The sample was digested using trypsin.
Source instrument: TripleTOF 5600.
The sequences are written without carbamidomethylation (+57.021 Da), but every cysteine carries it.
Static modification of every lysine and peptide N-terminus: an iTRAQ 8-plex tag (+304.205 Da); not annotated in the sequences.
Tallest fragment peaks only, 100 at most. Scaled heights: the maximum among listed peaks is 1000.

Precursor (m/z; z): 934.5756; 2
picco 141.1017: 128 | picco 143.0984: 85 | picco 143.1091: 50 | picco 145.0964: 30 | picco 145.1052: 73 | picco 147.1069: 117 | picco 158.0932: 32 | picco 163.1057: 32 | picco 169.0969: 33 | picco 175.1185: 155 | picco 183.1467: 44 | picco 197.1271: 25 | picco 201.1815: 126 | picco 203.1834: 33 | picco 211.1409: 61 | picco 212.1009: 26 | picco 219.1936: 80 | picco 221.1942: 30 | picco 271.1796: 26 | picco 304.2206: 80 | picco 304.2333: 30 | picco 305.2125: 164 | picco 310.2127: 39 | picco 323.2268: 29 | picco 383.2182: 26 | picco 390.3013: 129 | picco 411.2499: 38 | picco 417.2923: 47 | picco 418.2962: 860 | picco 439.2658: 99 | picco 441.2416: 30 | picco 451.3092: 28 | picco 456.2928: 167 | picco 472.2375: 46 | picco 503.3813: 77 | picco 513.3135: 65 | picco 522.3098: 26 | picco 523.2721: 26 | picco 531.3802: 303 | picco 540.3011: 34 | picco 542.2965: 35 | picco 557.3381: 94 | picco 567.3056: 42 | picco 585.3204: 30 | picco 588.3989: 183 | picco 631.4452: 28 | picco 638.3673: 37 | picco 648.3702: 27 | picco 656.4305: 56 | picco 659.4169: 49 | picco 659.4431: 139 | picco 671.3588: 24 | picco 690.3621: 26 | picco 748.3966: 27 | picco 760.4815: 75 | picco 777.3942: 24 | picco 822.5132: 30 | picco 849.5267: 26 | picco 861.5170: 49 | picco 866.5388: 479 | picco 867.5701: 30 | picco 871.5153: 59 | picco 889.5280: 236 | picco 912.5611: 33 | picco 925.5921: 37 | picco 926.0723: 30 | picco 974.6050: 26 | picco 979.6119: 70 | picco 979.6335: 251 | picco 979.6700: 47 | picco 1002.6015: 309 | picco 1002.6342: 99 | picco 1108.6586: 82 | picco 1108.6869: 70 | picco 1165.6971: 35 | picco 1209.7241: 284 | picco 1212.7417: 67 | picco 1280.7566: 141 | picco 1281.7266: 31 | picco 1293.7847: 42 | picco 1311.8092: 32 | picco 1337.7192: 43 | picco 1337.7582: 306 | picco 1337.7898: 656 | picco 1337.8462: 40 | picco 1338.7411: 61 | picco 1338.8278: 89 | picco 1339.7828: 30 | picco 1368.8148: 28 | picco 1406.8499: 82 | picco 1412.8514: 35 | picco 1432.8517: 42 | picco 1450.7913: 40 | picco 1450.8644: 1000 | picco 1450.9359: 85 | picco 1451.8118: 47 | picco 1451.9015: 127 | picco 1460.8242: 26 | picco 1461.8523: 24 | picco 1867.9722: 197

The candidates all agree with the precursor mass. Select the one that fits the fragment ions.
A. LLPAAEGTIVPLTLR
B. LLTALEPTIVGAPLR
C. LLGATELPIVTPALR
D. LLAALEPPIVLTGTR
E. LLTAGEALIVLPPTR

LLGATELPIVTPALR, labeled C.

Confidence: 99%
Marked peaks: PA-CO internal at 141.1017, y1-NH3+ at 158.0932, PA internal at 169.0969, y1+ at 175.1185, y2-NH3+ at 271.1796, intact tag at 305.2125, PIV internal at 310.2127, a1+ at 390.3013, b1+ at 418.2962, y4-NH3+ at 439.2658, y4+ at 456.2928, a2+ at 503.3813, b2+ at 531.3802, y5+ at 557.3381, b3+ at 588.3989, a4+ at 631.4452, b4+ at 659.4431, b5+ at 760.4815, y8-NH3+ at 849.5267, y8+ at 866.5388, b6-H2O+ at 871.5153, b6+ at 889.5280, precursor-H2O++ at 925.5921, precursor-NH3++ at 926.0723, y9+ at 979.6335, b7+ at 1002.6015, y10+ at 1108.6586, y11+ at 1209.7241, b9+ at 1212.7417, y12+ at 1280.7566, b10-H2O+ at 1293.7847, b10+ at 1311.8092, y13+ at 1337.7898, b11+ at 1412.8514, y14-H2O+ at 1432.8517, y14+ at 1450.8644